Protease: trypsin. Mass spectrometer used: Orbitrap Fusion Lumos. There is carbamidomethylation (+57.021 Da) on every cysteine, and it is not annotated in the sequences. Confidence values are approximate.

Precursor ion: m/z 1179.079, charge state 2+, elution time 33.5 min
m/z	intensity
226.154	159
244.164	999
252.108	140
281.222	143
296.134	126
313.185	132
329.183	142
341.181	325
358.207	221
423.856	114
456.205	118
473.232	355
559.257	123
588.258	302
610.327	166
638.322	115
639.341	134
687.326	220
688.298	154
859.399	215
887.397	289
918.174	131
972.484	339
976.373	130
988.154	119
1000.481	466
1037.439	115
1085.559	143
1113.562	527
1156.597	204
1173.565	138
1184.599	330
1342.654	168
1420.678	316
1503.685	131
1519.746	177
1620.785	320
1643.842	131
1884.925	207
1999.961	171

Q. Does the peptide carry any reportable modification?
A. Modifications to report: none.

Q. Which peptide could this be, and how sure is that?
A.
1) WRSEEQAILAGTQTVVDDNPK | confident, 99%

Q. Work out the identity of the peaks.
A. 244.164 is y2, 358.207 is y3, 473.232 is y4, 588.258 is y5, 687.326 is y6, 1173.565 is y11, 559.257 is b4, 688.298 is b5, 887.397 is b7, 1000.481 is b8, 1113.562 is b9, 1184.599 is b10, 1342.654 is b12, 1884.925 is b17, 1999.961 is b18, 226.154 is y2-18, 341.181 is y3-17, 456.205 is y4-17, 859.399 is a7, 972.484 is a8, 1156.597 is a10, 313.185 is int(QAI)

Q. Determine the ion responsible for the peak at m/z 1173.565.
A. The signal at m/z 1173.565 corresponds to y11, namely the last 11 residues (GTQTVVDDNPK), charge 1+.

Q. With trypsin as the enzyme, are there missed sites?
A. 1 altogether: after R2.